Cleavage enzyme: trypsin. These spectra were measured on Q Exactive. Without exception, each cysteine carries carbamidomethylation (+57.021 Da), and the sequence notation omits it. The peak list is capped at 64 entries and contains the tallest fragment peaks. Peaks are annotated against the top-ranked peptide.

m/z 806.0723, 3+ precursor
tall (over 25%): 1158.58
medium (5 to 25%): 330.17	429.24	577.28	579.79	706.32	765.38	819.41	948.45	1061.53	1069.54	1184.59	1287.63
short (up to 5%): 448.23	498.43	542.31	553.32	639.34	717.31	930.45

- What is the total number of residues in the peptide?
  It has 22 residues.

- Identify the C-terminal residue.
  Arginine (R)

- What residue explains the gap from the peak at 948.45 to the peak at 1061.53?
  Subtraction gives 113.08, which matches the residue mass of leucine or isoleucine (L/I) (113.08).

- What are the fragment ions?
  448.23: y4
577.28: y5 +E
706.32: y6 +E
819.41: y7 +I
948.45: y8 +E
1061.53: y9 +L
1158.58: y10 +P
579.79: y10(2+)
1287.63: y11 +E
330.17: b3 +DTI
429.24: b4 +V
542.31: b5 +L
930.45: y8-H2O

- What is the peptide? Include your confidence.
  DTIVLSTGENVEPLEIEEAAMR [secure, 99%]

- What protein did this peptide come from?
  Long-chain-fatty-acid--[acyl-carrier-protein] ligase AEE15, chloroplastic (AAE15, Q8W471), residues 606 to 627 (shared; other genes: 6).

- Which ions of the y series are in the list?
  y4, y5, y6, y7, y8, y9, y10 and y11.